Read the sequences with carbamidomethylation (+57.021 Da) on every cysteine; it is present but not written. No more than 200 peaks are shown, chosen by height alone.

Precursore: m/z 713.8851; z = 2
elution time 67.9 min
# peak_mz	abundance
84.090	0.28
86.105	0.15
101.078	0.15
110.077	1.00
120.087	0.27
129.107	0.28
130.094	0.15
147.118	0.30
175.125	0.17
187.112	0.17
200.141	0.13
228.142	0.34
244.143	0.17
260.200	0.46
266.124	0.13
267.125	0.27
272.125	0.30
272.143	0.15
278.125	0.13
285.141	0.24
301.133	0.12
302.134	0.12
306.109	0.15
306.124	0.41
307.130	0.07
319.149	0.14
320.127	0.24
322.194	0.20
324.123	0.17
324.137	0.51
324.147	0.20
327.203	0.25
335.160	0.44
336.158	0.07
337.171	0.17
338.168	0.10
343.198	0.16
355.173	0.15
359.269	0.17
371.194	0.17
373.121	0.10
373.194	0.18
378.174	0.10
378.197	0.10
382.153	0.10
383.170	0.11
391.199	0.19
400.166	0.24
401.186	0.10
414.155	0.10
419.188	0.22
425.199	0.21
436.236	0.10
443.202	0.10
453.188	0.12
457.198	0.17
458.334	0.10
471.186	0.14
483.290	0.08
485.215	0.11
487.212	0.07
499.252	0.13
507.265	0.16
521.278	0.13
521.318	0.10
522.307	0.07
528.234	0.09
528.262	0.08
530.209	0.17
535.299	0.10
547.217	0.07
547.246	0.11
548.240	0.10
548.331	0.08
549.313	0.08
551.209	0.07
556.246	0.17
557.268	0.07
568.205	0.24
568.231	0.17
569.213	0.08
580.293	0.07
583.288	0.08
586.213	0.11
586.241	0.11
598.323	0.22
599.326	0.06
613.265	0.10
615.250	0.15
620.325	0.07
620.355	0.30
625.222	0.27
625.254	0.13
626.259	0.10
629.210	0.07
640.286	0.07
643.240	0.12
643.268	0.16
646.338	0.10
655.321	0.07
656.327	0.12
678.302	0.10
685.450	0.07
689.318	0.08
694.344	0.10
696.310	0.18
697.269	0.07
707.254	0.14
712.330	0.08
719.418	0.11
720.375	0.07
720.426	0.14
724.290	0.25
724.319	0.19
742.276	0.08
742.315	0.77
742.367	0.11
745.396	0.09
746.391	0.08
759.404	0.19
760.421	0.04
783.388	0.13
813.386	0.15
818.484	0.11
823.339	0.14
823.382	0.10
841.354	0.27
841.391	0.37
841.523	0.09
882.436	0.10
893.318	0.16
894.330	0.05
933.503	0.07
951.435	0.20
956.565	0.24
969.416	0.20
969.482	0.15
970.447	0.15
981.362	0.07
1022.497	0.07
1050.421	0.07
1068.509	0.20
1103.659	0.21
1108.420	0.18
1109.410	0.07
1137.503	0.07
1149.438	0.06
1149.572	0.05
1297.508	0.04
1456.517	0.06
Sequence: EGHFDGVVQVVLK (confidence 0.99)
Mods: none
Molecular formula: C65H103N17O19
Theoretical neutral mass: 1425.7616 Da
Cleavages seen: 10 of 12
Protein: Pantothenate synthetase (panC, A0A6F8E888)
Protein positions: 122-134
Explained peaks: 147.118 [y1], 260.200 [y2], 272.125 [internal DGV], 306.124 [b3-H2O], 307.130 [b3-H2O M+1], 320.127 [internal FDG], 324.137 [b3], 327.203 [internal VVQ], 359.269 [y3], 371.194 [internal DGVV], 400.166 [internal HFD], 419.188 [internal FDGV], 443.202 [a4], 453.188 [b4-H2O], 458.334 [y4], 471.186 [b4], 485.215 [b9^2], 568.205 [b5-H2O], 569.213 [b5-H2O M+1], 586.213 [b5], 615.250 [a6], 625.222 [b6-H2O], 643.240 [b6], 685.450 [y6], 724.319 [b7-H2O], 742.315 [b7], 813.386 [a8], 823.382 [b8-H2O], 841.391 [b8], 841.523 [y8], 951.435 [b9-H2O], 956.565 [y9], 969.416 [b9], 1068.509 [b10], 1103.659 [y10], 1149.572 [b11-H2O]

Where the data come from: Recorded for this sample: organism: Helicobacter pylori. Protein digestion was performed with trypsin.